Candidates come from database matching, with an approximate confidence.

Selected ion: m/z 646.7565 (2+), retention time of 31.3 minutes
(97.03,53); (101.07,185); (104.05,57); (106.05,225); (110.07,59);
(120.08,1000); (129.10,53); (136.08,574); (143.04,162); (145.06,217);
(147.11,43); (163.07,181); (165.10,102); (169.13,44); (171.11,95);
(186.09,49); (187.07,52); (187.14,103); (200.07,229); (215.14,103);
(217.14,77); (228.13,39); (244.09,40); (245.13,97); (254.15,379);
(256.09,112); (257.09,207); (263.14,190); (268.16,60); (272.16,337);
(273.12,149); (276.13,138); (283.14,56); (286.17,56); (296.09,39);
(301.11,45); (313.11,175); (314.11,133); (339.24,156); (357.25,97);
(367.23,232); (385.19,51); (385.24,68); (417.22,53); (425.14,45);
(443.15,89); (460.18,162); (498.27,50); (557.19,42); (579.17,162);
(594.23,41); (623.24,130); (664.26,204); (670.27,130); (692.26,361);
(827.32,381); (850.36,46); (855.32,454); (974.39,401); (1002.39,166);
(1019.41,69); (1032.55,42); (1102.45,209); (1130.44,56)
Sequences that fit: unknown
Precursor neutral mass: 1291.498 Da

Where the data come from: The sample was taken from Plasmodium falciparum 3D7. Experimental condition: material: parasite lysate (asexual erythrocytic stages); genotype: GFP-expressing control; treatment: GFP-Trap immunoprecipitation; time: asynchronous culture; medium: RPMI 1640-albumax with human erythrocytes; extract: GFP-Trap eluate, in-gel tryptic digest. enzyme=trypsin. How were the spectra acquired? On Q Exactive HF, using HCD.